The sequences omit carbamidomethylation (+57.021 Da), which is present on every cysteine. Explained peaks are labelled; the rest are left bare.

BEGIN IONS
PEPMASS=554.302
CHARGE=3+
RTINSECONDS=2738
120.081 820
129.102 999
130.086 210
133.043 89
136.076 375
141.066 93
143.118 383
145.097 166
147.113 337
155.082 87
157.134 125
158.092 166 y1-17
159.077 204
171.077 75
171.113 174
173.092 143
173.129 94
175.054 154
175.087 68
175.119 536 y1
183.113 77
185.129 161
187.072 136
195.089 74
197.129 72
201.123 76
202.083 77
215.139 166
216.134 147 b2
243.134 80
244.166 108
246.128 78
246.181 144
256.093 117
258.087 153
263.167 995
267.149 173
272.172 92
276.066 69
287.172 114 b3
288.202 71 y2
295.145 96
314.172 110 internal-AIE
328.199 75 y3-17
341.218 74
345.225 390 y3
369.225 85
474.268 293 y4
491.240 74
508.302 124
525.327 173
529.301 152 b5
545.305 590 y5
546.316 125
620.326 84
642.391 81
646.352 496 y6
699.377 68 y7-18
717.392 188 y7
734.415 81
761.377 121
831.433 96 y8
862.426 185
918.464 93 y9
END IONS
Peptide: SKAIEITSNATAEGLR
Posterior probability: 99%
Next best: none
Modified residues: none; Monoisotopic mass: 1659.8792 Da; Explained intensity: 29%; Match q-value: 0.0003; Neutral mass: 1659.884 Da; Order not shown by the fragments: S1-K2, I4-E5, I6-T7

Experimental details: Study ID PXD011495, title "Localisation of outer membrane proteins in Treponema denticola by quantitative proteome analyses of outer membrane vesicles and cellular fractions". Taxonomy: Treponema denticola ATCC 35405. Sample conditions: strain: ATCC 35405. Enzyme used for proteolysis: trypsin. Note that the data were acquired on Q Exactive with HCD fragmentation.